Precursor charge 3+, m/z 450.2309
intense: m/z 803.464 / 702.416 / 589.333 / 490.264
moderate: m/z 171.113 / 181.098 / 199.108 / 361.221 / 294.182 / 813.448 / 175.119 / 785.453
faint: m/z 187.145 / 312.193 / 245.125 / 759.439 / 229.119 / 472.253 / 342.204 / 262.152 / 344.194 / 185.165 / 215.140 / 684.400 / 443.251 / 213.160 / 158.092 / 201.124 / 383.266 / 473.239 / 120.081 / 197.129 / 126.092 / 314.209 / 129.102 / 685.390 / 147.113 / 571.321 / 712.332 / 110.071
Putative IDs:
1. ESEIRDIVMEK - low, 60%
Observed mass: 1347.671 Da
What each peak is:
  147.113 y1
  129.102 y1-18
  245.125 y4-17^2+
  712.332 b6-18

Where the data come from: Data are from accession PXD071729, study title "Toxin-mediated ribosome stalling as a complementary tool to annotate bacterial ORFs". The biological material was derived from Mycobacterium tuberculosis H37Rv. Proteins were proteolysed with trypsin. The instrument was Orbitrap Eclipse.